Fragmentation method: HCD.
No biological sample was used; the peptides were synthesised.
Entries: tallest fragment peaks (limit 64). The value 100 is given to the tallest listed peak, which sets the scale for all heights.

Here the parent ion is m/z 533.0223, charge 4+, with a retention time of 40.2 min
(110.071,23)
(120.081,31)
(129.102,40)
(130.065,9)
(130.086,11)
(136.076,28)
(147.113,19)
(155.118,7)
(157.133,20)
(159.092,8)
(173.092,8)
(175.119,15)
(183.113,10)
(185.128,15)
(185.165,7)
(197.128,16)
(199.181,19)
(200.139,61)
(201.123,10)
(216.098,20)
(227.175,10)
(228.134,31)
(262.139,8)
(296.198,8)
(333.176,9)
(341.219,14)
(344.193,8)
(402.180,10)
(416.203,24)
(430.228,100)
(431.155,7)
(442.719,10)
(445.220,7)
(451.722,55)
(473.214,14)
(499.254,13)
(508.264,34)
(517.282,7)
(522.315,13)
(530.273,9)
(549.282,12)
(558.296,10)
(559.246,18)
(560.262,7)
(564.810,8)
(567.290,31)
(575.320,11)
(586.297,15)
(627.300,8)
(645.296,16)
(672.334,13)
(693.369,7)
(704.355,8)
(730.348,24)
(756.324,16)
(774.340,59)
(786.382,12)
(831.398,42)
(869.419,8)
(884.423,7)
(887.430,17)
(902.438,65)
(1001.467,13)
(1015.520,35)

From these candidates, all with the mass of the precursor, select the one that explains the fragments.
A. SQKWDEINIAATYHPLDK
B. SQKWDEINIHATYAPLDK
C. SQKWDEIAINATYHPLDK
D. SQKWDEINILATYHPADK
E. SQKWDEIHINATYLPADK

SQKWDEINILATYHPADK, choice D.

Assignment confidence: 99%
Peak labels:
imm. H	110.071
y_1-H2O	129.102
y_1-NH3	130.086
imm. Y	136.076
y_1	147.113
internal-LA-CO	157.133
imm. W	159.092
internal-AT	173.092
internal-LA	185.128
internal-IL-CO	199.181
internal-IN-CO	200.139
b_2	216.098
internal-IL	227.175
internal-IN	228.134
y_2	262.139
y_3	333.176
internal-INI	341.219
b_3	344.193
internal-TYH	402.180
y_7²⁺	416.203
y_4	430.228
internal-WDE	431.155
y_8-H2O²⁺	442.719
y_8²⁺	451.722
internal-ATYH	473.214
y_9-H2O²⁺	499.254
y_9²⁺	508.264
b_4	530.273
y_5-H2O	549.282
y_10²⁺	564.810
y_5	567.290
b_5	645.296
y_6	730.348
b_6-H2O	756.324
b_6	774.340
y_7	831.398
b_7-H2O	869.419
y_8-H2O	884.423
b_7	887.430
y_8	902.438
b_8	1001.467
y_9	1015.520